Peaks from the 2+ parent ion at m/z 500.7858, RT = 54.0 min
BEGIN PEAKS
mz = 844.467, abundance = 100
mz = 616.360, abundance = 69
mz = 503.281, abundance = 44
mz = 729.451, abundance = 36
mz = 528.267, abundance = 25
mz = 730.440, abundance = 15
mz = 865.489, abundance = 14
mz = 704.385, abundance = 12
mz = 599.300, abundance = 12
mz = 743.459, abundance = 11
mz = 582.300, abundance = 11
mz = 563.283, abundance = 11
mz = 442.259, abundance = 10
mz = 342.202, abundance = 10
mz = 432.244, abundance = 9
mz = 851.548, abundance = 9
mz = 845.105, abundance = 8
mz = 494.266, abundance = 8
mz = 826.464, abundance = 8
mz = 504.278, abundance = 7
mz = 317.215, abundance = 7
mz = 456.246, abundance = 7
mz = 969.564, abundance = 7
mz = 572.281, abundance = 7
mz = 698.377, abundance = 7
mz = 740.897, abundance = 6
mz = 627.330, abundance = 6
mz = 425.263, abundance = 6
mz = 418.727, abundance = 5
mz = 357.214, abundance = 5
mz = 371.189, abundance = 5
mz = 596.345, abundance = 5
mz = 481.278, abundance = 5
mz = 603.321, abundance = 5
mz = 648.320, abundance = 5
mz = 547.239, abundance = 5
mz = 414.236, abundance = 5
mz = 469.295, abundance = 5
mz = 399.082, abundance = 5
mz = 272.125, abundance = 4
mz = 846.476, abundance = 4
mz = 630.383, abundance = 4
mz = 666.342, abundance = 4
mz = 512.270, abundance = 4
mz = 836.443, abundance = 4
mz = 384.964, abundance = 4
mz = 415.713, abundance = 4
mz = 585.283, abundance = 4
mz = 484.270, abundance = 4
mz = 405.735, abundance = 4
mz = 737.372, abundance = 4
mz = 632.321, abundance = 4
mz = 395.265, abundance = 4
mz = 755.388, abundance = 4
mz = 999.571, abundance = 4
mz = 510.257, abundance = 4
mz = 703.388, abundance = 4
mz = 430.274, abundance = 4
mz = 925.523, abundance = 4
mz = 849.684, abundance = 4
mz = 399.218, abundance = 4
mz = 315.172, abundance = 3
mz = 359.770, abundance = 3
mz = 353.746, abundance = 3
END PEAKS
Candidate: GVN[+0.9840]LLADAVK [0.50]; or GVN[+0.9840]ILADAVK [0.50]
Mass alone cannot separate the I and L versions.
Precursor neutral mass: 999.557 Da
Identified fragments under the best match: 317.215 y3; 432.244 y4; 503.281 y5; 616.360 y6; 729.451 y7; 844.467 y8; 272.125 b3; 755.388 b8; 414.236 y4-18; 826.464 y8-18; 925.523 y9-18; 666.342 b7-18; 737.372 b8-18; 836.443 b9-18; 342.202 internal-N[+0.9840]LL; 371.189 internal-LADA

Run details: Digestion was done with trypsin. Run on timsTOF Pro.